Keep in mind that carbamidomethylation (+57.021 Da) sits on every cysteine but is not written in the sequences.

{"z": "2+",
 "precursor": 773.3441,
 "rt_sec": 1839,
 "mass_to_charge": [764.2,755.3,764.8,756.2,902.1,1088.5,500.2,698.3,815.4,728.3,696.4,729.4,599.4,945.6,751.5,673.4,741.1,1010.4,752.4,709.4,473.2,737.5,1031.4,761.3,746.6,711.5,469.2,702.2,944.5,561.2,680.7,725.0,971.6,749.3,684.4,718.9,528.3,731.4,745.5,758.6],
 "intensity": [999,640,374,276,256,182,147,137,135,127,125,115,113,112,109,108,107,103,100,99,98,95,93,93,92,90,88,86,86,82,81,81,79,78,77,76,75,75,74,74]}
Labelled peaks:
| m/z | ion |
|---|---|
| 764.2 | p-H2O 2+ |
| 1088.5 | y_10 |
| 500.2 | y_4 |
| 815.4 | y_7 |
| 728.3 | y_6 |
| 599.4 | y_5 |
| 709.4 | y_13 2+ |
| 1031.4 | y_9 |
| 944.5 | y_8 |
| 731.4 | b_7 |
Best candidate: QESLGSESEVGWTH, very strong, 99%
Modified residues: none
Calculated monoisotopic mass: 1544.6743 Da
Error: -0.4 ppm
Explained intensity: 34%
Backbone bonds with an ion: 8 of 13
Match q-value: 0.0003
Termini: one end was not made by the enzyme

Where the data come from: Sample details: run type: standard; material: synthetic tryptic peptide pool. Spectra were recorded on Orbitrap Fusion ETD using CID fragmentation. Expect fragment mass errors of up to 0.5 m/z. No biological sample was used; the peptides were synthesised.